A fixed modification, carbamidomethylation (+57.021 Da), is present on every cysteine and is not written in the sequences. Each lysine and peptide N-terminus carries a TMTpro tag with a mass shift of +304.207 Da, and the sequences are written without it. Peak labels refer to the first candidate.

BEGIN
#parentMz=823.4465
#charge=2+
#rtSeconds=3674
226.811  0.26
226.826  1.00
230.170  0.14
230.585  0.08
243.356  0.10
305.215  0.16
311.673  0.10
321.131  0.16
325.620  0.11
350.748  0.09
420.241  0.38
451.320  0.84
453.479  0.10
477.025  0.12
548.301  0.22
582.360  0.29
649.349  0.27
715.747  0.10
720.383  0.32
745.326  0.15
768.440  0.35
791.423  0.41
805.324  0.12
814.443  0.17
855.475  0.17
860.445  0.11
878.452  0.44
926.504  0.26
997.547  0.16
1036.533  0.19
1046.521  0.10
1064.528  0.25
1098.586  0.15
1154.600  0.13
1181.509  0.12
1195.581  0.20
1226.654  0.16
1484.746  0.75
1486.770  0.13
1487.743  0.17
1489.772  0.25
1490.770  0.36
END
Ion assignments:
451.320  y1 +K
582.360  y2 +M
768.440  y3 +W
855.475  y4 +S
926.504  y5 +A
997.547  y6 +A
1098.586  y7 +T
1226.654  y8 +Q
420.241  b1 +D
548.301  b2 +Q
649.349  b3 +T
720.383  b4 +A
791.423  b5 +A
878.452  b6 +S
1064.528  b7 +W
1195.581  b8 +M
860.445  b6-H2O
1046.521  b7-H2O
1036.533  a7
814.443  precursor-H2O²⁺
305.215  whole tag
Putative IDs:
1. DQTAASWMK, 99%
Mods: only the fixed ones
Calculated monoisotopic mass: 1644.8791 Da
Matched intensity: 55%
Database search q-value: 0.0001
Species: Bdellovibrio bacteriovorus

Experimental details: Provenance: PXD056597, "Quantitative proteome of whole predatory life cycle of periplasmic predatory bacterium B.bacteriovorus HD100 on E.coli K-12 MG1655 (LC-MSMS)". Species: Bdellovibrio bacteriovorus HD100. Experimental condition: strain: HD100 and K-12 MG1655; material: cell pellet; genotype: wild type; medium: Ca/HEPES buffer. Digest: trypsin. Data acquired on Orbitrap Fusion Lumos.